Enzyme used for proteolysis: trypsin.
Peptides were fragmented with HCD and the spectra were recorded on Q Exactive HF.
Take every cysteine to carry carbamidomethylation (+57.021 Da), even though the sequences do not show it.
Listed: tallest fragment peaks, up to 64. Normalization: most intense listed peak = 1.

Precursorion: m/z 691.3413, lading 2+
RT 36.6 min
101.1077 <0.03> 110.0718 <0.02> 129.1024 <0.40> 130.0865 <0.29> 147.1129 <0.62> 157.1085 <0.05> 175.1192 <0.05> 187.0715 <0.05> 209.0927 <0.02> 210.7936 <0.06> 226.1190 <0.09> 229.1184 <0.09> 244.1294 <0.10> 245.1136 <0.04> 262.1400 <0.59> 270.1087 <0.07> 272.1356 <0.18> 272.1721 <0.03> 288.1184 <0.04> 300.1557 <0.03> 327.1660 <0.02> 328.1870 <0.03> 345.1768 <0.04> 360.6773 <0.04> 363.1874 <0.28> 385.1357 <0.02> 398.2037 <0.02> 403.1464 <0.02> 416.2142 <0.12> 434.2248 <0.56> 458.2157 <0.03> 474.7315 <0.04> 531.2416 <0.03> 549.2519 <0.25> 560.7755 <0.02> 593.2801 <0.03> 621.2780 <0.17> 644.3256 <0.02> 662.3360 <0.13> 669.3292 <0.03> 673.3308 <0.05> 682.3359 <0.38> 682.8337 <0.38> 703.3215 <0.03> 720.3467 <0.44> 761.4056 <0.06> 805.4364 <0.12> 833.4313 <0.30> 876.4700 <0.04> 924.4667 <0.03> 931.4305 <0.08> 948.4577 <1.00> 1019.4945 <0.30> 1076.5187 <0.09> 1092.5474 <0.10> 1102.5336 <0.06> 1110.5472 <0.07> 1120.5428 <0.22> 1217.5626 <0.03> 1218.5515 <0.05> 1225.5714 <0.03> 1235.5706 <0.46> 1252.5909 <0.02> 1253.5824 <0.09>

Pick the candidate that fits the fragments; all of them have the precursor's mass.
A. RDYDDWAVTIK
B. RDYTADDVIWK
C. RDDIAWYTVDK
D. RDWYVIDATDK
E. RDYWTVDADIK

Pick D, RDWYVIDATDK. Counting the matched b and y ions gives 5 for A, 5 for B, 8 for C, 22 for D and 7 for E.

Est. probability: 99%
Marked peaks:
immonium K: 101.11
y1-H2O+: 129.10
y1-NH3+: 130.09
y1+: 147.11
internal-DA: 187.07
internal-ID: 229.12
y2-H2O+: 244.13
y2-NH3+: 245.11
y2+: 262.14
internal-DAT-H2O: 270.11
b2+: 272.14
internal-DAT: 288.12
internal-IDA: 300.16
internal-VID: 328.19
y3-H2O+: 345.18
b5++: 360.68
y3+: 363.19
internal-DATD: 403.15
y4-H2O+: 416.21
y4+: 434.22
b3+: 458.22
b7++: 474.73
y5-H2O+: 531.24
y5+: 549.25
b9++: 560.78
a4+: 593.28
b4+: 621.28
y6-H2O+: 644.33
y6+: 662.34
precursor-H2O++: 682.34
precursor-NH3++: 682.83
b5-NH3+: 703.32
b5+: 720.35
y7+: 761.41
a6+: 805.44
b6+: 833.43
y8+: 924.47
b7-NH3+: 931.43
b7+: 948.46
b8+: 1019.49
a9+: 1092.55
b9-H2O+: 1102.53
y9+: 1110.55
b9+: 1120.54
b10-H2O+: 1217.56
b10-NH3+: 1218.55
y10+: 1225.57
b10+: 1235.57